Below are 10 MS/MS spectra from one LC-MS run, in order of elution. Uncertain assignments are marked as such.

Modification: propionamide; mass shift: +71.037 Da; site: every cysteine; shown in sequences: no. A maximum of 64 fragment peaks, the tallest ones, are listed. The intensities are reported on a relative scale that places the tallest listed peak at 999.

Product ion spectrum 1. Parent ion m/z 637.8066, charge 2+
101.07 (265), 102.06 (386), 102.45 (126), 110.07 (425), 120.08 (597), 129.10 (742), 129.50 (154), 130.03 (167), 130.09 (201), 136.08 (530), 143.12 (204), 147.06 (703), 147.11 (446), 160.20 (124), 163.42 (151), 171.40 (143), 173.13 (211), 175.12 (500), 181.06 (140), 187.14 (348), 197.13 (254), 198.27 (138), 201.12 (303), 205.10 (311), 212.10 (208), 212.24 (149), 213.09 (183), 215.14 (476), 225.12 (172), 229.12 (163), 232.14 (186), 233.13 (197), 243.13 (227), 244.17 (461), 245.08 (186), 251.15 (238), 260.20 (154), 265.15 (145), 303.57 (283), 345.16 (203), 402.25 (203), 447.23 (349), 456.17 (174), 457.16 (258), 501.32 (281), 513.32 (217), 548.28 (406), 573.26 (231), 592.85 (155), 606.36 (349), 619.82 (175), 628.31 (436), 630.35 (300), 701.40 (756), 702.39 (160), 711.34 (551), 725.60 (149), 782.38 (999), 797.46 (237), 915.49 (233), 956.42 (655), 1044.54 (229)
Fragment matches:
y1 175.12
y2 232.14
y4 447.23
y5 548.28
y6 711.34
y7 782.38
y8 956.42
b2 205.10
internal GLC 345.16
Q immonium 101.07
F immonium 120.08
Y immonium 136.08
Sequence: FGLCAYTSQGR isolated at M+1
Estimated probability: 99%
Molecular formula: C55H84N16O17S; From protein: Valine--tRNA ligase (VARS1, E1BLV6); Protein's organism: Bos taurus

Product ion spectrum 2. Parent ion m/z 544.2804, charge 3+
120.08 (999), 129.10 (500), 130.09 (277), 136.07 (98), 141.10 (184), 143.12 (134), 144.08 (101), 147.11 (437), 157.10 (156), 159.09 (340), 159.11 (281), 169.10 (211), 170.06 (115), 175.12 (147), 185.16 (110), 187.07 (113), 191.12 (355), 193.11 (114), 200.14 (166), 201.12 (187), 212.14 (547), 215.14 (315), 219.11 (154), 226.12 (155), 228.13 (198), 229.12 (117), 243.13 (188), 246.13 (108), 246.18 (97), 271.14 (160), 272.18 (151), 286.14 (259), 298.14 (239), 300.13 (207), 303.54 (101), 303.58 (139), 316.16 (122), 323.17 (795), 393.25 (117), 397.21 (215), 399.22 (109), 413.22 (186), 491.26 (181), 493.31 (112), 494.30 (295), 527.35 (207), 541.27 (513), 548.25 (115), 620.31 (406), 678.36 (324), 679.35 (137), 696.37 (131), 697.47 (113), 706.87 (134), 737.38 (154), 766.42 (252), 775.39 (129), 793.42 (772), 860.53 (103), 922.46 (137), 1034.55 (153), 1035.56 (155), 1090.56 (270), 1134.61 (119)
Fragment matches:
y1 147.11
y2 246.18
y3 393.25
y4 494.30
y5 696.37
y6 793.42
y6^2 397.21
y7 922.46
y9 1090.56
y12^2 706.87
b2 219.11
b3 316.16
b4 413.22
b5 541.27
y1-18 129.10
y1-17 130.09
y5-18 678.36
y5-17 679.35
a2 191.12
internal AP-28 141.10
internal AP 169.10
internal PQ 226.12
internal PAE 298.14
internal PW[+15.9949] 300.13
internal PPQ 323.17
internal PPQPA 491.26
internal PW[+15.9949]TF 548.25
internal PPQPAE 620.31
F immonium 120.08
W immonium 159.09
Sequence: FAPPQPAEPW[+15.9949]TFVK
Estimated probability: 75%

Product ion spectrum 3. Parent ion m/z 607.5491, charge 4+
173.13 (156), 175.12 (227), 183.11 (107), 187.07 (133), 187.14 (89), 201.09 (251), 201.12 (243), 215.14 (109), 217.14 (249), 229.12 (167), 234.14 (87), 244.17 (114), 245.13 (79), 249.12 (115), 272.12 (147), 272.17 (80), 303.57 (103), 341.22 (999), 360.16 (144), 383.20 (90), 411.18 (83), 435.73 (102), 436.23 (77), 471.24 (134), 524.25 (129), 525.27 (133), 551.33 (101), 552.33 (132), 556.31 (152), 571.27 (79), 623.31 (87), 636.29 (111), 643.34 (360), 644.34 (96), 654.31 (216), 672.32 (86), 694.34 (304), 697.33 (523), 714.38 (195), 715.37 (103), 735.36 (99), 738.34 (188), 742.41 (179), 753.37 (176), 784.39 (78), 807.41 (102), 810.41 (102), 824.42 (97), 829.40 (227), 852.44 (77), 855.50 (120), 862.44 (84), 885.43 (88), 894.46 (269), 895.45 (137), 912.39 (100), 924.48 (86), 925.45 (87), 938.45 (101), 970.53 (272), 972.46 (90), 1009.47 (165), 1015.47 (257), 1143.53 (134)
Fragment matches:
y2 244.17
y3 341.22
y5 556.31
y6 643.34
y7 714.38
y8 829.40
y10 1015.47
y12 1143.53
b2 229.12
b6 571.27
b7 672.32
b4-18 411.18
b7-18 654.31
b8-18 753.37
b9-18 852.44
a2 201.12
internal AEA 272.12
Sequence: EVAEAATVVAAAEAGAGEDASSQPPK isolated at M+1
Estimated probability: 90%
Molecular formula: C101H164N28O41; From protein: Synaptic vesicle membrane protein VAT-1 homolog (VAT1, F1MUP9); Protein's organism: Bos taurus

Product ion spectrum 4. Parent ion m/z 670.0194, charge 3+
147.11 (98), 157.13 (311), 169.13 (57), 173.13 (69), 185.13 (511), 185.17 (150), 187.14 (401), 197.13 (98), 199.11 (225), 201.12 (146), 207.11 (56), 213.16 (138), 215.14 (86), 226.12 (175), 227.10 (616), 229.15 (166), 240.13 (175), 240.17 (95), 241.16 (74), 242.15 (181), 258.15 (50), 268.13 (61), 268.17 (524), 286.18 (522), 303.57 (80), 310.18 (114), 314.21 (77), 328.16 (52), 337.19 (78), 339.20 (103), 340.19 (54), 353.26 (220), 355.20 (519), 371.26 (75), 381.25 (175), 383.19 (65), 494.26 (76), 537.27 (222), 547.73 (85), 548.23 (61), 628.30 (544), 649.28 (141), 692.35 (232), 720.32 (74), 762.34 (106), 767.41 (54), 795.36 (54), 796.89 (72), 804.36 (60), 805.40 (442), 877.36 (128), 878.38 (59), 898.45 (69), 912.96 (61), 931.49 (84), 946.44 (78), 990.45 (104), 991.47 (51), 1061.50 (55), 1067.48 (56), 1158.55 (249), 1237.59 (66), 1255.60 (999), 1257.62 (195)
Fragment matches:
y1 147.11
y2 310.18
y5 762.34
y6 877.36
y7 990.45
y8 1061.50
y9 1158.55
y10 1255.60
y10^2 628.30
y11^2 692.35
y13^2 805.40
b2 185.13
b3 286.18
y10-18 1237.59
y13-17^2 796.89
b3-18 268.17
b4-18 381.25
a2 157.13
internal TL-28 187.14
internal TL-18 197.13
internal PE-28 199.11
internal TL 215.14
internal PE 227.10
internal EK-18 240.13
internal EK 258.15
internal PEK-18 337.19
internal LPE 340.19
internal PEK 355.20
internal PPAID 494.26
Sequence: LATLPEKPPAIDW[+31.9898]AYYK
Estimated probability: 85%
Molecular formula: C96H142N20O27

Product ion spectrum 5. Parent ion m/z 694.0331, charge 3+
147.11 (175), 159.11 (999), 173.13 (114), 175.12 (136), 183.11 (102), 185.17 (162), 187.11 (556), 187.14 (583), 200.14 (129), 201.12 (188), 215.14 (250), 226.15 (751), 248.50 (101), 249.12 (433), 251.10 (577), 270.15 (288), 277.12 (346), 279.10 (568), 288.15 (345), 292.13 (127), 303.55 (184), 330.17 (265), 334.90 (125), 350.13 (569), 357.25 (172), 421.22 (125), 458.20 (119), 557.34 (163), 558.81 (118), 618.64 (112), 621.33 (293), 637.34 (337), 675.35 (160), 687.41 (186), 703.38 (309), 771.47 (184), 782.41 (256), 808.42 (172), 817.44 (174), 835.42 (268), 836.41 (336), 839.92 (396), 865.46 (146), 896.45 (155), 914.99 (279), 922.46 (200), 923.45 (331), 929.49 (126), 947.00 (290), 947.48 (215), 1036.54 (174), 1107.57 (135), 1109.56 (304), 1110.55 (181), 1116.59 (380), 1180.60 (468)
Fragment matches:
y1 175.12
y3 421.22
y5 621.33
y7 835.42
y10 1180.60
y12^2 703.38
y14^2 782.41
y15^2 839.92
y16^2 896.45
y17^2 947.00
b2 187.11
b3 288.15
y5-64 557.34
y17-64^2 914.99
b3-18 270.15
a2 159.11
internal TLD 330.17
Sequence: SVTLDSAPKPFTDVSIVM[+15.9949]R isolated at M+1
Estimated probability: 99%
Molecular formula: C91H151N23O30S; From protein: Vacuolar protein sorting 13 homolog A (VPS13A, F1MM35); Protein's organism: Bos taurus

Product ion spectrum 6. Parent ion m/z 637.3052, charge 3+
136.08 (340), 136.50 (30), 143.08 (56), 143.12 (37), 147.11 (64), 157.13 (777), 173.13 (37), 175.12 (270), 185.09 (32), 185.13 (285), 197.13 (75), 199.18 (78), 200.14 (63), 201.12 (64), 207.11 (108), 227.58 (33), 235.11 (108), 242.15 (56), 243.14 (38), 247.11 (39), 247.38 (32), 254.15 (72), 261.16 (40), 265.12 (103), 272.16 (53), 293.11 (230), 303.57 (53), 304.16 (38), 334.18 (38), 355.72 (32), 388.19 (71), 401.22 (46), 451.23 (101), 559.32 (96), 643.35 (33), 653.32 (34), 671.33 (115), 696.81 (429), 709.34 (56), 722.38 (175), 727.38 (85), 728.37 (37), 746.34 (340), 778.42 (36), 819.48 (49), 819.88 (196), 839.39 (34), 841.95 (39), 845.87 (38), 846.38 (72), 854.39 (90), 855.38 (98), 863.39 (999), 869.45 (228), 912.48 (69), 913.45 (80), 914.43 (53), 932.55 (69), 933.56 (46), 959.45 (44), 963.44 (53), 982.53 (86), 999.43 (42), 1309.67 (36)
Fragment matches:
y1 175.12
y2 304.16
y3 451.23
y5 727.38
y12^2 696.81
y13^2 746.34
y14^2 819.88
y15^2 863.39
b2 185.13
b3 272.16
y15-18^2 854.39
b3-18 254.15
b4-18 401.22
a2 157.13
internal IS-28 173.13
internal IS 201.12
internal SF-28 207.11
internal SF 235.11
internal IF 261.16
internal SFV 334.18
Y immonium 136.08
Sequence: AISFVGSNQAGEYIFER with a sodium ion in place of a proton (+21.982 Da); the site is not settled
Estimated probability: 90%
From protein: Methylmalonate-semialdehyde/malonate-semialdehyde dehydrogenase [acylating], mitochondrial (ALDH6A1, Q07536); Protein's organism: Bos taurus

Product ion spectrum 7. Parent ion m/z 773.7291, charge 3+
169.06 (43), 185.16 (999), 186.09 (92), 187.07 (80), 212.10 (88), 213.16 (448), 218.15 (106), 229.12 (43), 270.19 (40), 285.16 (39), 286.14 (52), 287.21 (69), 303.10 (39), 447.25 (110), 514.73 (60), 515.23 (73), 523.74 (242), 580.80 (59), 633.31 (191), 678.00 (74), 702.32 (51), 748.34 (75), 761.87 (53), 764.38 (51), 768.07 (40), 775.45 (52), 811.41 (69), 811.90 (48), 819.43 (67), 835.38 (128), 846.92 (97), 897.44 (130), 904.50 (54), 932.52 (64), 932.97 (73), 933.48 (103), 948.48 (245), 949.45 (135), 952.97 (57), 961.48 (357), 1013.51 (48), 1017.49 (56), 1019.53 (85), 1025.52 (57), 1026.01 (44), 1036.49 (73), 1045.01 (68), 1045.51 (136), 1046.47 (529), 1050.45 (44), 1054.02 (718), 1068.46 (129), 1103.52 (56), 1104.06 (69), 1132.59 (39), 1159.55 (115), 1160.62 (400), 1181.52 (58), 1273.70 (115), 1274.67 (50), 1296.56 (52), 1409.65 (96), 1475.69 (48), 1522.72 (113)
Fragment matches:
y2 218.15
y4 447.25
y6 633.31
y7 748.34
y8 835.38
y10 1046.47
y10^2 523.74
y11 1159.55
y12 1296.56
y13 1409.65
y14 1522.72
y14^2 761.87
y15^2 811.41
y16^2 846.92
y17^2 897.44
y18^2 932.97
y19^2 961.48
y21^2 1054.02
b2 213.16
b12 1160.62
b13 1273.70
y10-18^2 514.73
y10-17^2 515.23
y19-17^2 952.97
y21-18^2 1045.01
y21-17^2 1045.51
a2 185.16
internal GE-18 169.06
internal GQ 186.09
internal GE 187.07
internal PN 212.10
internal VGQ 285.16
Sequence: LVGQGATAVLLDLPNSDGETQAK with a sodium ion in place of a proton (+21.982 Da); the site is not settled
Estimated probability: 90%
From protein: 3-hydroxyacyl-CoA dehydrogenase type-2 (HSD17B10, O02691); Protein's organism: Bos taurus

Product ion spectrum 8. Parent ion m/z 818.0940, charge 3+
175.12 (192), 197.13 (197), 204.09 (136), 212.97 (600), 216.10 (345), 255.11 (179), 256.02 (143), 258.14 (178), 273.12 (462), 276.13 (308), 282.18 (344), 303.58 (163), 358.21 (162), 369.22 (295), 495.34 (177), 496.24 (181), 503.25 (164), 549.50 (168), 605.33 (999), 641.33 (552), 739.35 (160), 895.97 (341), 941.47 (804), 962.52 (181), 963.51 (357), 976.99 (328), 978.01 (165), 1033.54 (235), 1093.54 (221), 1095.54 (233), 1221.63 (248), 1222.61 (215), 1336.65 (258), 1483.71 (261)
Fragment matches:
y11 1221.63
y12 1336.65
y13 1483.71
y17^2 941.47
y18^2 976.99
y19^2 1033.54
b2 216.10
b3 273.12
b3-18 255.11
internal IAP 282.18
Sequence: TNGIIAPSTIFDSSELQDLSSKK isolated at M+1
Estimated probability: 90%
Molecular formula: C106H175N27O39; From protein: Solute carrier family 22 (Organic cation/carnitine transporter), member 5 (SLC22A5, Q2KJE9); Protein's organism: Bos taurus

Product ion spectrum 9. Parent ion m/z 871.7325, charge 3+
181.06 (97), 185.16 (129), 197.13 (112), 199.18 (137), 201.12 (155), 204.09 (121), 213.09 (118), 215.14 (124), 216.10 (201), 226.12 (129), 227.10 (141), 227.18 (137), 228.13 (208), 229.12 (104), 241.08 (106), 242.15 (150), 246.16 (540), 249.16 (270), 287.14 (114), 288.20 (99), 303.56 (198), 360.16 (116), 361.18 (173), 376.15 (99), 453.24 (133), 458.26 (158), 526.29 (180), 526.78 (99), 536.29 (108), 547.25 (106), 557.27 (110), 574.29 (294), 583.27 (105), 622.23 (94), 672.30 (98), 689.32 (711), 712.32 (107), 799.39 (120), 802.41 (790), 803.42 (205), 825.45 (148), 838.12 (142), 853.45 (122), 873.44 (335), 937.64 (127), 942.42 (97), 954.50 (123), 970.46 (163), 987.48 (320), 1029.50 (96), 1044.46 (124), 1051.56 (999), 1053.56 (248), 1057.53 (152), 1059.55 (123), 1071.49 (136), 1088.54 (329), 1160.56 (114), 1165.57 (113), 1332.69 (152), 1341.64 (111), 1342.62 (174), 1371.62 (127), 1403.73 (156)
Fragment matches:
y2 246.16
y3 361.18
y5 574.29
y6 689.32
y7 802.41
y8 873.44
y9 987.48
y10 1088.54
b5 622.23
y5-17 557.27
y6-17 672.30
y9-17 970.46
y10-17 1071.49
y13-18 1341.64
y13-17 1342.62
a2 249.16
internal TNA 287.14
Sequence: IYDDDFFQN[-17.0265]LDGVTNALDNVDAR
Estimated probability: 25%
Other contenders: IYDDDFFQ[-17.0265]NLDGVTNALDNVDAR, probability 5%
The doubt is over which residue is modified.

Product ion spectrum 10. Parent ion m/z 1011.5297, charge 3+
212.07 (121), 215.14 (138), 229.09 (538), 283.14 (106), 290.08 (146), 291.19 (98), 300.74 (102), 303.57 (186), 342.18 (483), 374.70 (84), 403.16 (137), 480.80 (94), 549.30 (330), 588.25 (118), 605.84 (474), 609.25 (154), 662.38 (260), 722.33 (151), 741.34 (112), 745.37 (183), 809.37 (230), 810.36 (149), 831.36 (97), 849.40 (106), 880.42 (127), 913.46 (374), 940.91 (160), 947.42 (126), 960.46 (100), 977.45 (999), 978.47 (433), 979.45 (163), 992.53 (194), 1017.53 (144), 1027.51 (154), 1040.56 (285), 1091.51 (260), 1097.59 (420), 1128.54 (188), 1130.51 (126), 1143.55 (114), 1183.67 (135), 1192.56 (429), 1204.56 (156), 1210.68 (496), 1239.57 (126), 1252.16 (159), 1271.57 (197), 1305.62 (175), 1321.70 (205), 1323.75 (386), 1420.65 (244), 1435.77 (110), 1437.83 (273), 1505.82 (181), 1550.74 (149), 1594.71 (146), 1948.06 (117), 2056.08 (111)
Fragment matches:
y5 609.25
y6 722.33
y7 809.37
y8 880.42
y9 977.45
y10 1091.51
y11 1192.56
y12 1305.62
y13 1420.65
y14 1594.71
b10 1040.56
b11 1097.59
b11^2 549.30
b12 1210.68
b12^2 605.84
b13 1323.75
b13^2 662.38
y7-64 745.37
y9-64 913.46
y11-64 1128.54
y11-17^2 588.25
internal TL 215.14
internal NPA 283.14
internal CD 290.08
internal ICD 403.16
Sequence: LGRPTLSSEVGIIICDITNPASLDEM[+15.9949]AK isolated at M+2
Estimated probability: 90%
Molecular formula: C129H220N34O45S2; From protein: Saccharopine dehydrogenase-like oxidoreductase (SCCPDH, Q3T067); Protein's organism: Bos taurus

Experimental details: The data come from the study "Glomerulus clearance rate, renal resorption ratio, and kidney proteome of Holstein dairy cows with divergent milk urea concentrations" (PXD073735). Taxon: Bos taurus. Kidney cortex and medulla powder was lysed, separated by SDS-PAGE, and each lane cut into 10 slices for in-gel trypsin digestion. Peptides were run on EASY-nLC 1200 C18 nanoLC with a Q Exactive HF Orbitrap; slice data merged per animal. Recorded for this sample: strain: German Holstein; material: kidney cortex and medulla; medium: total mixed ration, 15% crude protein. Proteins were proteolysed with trypsin. Which instrument? Q Exactive HF.